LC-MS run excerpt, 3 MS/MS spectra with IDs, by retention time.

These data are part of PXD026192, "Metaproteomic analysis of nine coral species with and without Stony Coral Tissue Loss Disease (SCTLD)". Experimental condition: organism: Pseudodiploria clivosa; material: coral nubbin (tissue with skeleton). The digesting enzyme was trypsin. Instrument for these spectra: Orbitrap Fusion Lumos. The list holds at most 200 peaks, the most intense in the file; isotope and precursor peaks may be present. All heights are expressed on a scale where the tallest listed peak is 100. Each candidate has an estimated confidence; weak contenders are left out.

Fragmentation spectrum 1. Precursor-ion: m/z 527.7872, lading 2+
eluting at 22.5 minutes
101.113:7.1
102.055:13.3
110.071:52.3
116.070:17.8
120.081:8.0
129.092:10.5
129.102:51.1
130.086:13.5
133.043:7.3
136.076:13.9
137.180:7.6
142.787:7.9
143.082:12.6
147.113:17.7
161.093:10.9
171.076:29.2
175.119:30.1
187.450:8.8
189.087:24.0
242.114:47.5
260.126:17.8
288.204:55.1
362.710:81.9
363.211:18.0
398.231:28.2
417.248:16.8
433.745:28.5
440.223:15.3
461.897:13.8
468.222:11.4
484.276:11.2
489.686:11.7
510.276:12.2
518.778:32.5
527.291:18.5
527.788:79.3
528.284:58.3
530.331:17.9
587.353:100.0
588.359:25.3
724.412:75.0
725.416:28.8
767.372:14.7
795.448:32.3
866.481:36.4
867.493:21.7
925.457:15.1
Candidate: STAAHGLEIR
Match probability: 0.99
Mods: none
Chemical formula: C44H75N15O15
Precursor error: +3.0 ppm
Share of listed intensity explained: 73%
Stretches of unproven order: none
Annotation: 175.119: y1, 288.204: y2, 417.248: y3, 530.331: y4, 587.353: y5, 724.412: y6, 362.710: y6 2+, 795.448: y7, 398.231: y7 2+, 866.481: y8, 433.745: y8 2+, 484.276: y9 2+, 189.087: b2, 260.126: b3, 468.222: b5, 767.372: b8, 171.076: b2-H2O, 242.114: b3-H2O, 161.093: a2, 518.778: p-H2O 2+, 527.788: p 2+, 143.082: int. AA, 102.055: imm E, 110.071: imm H, 363.211: y6 2+ isotope, 588.359: y5 isotope, 725.416: y6 isotope

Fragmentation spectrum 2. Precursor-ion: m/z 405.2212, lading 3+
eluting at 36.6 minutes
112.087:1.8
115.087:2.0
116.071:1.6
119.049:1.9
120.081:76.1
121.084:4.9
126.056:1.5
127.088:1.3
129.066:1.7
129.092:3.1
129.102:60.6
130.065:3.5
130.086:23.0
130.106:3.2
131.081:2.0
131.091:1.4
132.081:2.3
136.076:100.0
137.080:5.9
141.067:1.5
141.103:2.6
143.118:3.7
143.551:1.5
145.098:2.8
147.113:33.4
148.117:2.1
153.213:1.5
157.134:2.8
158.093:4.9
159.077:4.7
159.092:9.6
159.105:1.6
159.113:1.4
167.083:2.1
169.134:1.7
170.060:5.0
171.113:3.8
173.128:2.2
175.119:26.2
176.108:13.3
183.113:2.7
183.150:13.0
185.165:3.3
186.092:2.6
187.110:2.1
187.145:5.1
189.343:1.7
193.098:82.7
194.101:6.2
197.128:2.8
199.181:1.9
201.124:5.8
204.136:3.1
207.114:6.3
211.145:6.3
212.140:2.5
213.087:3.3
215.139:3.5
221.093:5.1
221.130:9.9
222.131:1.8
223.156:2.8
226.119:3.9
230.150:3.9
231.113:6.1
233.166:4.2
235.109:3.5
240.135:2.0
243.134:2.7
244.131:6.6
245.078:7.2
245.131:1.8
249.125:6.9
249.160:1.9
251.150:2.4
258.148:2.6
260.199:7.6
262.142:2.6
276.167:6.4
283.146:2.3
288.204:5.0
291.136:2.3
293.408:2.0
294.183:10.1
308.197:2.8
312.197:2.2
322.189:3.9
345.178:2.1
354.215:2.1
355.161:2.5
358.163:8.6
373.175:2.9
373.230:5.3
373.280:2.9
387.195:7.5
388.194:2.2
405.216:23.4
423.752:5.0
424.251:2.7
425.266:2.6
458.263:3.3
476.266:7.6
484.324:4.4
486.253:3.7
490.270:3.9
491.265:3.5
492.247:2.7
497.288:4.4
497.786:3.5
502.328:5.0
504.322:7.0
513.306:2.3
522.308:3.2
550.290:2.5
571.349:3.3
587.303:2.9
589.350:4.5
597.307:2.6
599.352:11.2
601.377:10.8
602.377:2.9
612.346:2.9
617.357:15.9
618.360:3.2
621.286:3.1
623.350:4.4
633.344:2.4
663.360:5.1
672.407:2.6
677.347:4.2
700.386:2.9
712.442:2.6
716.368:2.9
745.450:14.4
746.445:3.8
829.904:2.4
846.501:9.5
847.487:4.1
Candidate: GYFTKDELLK
Match probability: 0.99
Mods: none
Chemical formula: C57H88N12O17
Precursor error: +2.2 ppm
Share of listed intensity explained: 61%
Stretches of unproven order: G1-Y2
Annotation: 147.113: y1, 260.199: y2, 373.280: y3, 187.145: y3 2+, 502.328: y4, 617.357: y5, 745.450: y6, 373.230: y6 2+, 846.501: y7, 423.752: y7 2+, 497.288: y8 2+, 221.093: b2, 597.307: b5, 129.102: y1-H2O, 130.086: y1-NH3, 484.324: y4-H2O, 599.352: y5-H2O, 193.098: a2, 212.140: int. TK-H2O, 215.139: int. EL-CO, 221.130: int. FT-CO, 230.150: int. TK, 231.113: int. FT-H2O, 243.134: int. EL, 244.131: int. KD, 245.078: int. DE, 249.125: int. FT, 345.178: int. TKD, 355.161: int. KDE-H2O, 358.163: int. DEL, 373.175: int. KDE, 492.247: int. FTKD, 120.081: imm F, 136.076: imm Y, 121.084: imm F isotope, 130.106: y1-H2O isotope, 131.091: y1-NH3 isotope, 137.080: imm Y isotope, 148.117: y1 isotope, 194.101: a2 isotope, 222.131: int. FT-CO isotope, 245.131: int. KD isotope, 424.251: y7 2+ isotope, 497.786: y8 2+ isotope, 618.360: y5 isotope

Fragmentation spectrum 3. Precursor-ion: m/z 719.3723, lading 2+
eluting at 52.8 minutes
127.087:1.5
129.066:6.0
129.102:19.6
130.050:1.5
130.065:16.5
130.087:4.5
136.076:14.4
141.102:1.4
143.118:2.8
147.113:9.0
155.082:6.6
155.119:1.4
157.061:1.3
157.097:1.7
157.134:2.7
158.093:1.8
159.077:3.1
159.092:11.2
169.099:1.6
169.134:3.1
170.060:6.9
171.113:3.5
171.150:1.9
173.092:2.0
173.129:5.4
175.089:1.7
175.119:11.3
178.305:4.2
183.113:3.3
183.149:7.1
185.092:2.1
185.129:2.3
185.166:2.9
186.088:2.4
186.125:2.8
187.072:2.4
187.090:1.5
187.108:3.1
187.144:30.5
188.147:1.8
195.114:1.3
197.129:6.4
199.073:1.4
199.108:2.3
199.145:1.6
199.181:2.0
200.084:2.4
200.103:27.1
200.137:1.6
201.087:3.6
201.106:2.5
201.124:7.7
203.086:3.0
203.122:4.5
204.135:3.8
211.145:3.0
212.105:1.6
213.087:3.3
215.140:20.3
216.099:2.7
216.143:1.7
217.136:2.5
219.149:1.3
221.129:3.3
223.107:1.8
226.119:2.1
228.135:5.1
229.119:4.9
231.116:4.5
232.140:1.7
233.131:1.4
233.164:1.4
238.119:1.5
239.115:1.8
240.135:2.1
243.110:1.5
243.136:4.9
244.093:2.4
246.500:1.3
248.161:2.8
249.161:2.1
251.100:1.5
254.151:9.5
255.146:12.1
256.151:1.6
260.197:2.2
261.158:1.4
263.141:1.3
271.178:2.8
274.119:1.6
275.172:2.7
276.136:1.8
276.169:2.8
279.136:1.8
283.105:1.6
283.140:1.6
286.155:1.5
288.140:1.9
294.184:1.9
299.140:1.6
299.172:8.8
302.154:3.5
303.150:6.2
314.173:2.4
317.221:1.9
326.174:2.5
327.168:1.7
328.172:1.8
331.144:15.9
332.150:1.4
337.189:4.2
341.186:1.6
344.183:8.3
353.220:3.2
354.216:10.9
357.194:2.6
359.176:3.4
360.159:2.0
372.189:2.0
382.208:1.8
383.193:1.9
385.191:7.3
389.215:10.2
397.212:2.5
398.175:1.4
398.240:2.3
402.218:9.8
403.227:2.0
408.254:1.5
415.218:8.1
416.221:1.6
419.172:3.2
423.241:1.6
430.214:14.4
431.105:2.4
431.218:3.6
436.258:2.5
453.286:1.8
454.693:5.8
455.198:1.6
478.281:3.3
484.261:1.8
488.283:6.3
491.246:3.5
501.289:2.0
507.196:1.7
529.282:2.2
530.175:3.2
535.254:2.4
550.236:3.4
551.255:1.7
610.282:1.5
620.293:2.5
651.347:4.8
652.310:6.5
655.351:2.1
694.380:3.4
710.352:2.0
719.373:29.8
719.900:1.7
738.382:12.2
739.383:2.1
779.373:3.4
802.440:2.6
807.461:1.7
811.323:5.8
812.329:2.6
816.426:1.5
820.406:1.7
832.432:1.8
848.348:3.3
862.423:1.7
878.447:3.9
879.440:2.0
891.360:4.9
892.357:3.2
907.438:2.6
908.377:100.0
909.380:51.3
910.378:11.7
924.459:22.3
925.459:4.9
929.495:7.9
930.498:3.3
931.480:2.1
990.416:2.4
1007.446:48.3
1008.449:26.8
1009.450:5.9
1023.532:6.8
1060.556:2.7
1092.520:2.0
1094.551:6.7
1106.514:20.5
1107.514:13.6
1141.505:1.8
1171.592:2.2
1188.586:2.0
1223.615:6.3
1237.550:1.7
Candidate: TLEAVWSYVNAGK
Match probability: 0.99
Mods: none
Chemical formula: C66H100N16O20
Precursor error: +0.0 ppm
Share of listed intensity explained: 25%
Stretches of unproven order: T1-L2
Annotation: 147.113: y1, 204.135: y2, 275.172: y3, 389.215: y4, 488.283: y5, 651.347: y6, 326.174: y6 2+, 738.382: y7, 924.459: y8, 1023.532: y9, 1223.615: y11, 215.140: b2, 344.183: b3, 415.218: b4, 129.102: y1-H2O, 130.087: y1-NH3, 186.125: y2-H2O, 187.108: y2-NH3, 372.189: y4-NH3, 907.438: y8-NH3, 197.129: b2-H2O, 397.212: b4-H2O, 187.144: a2, 719.373: p 2+, 243.110: int. NAG, 314.173: int. LEA, 357.194: int. AVW, 136.076: imm Y, 159.092: imm W, 188.147: a2 isotope, 216.143: b2 isotope, 416.221: b4 isotope, 739.383: y7 isotope, 925.459: y8 isotope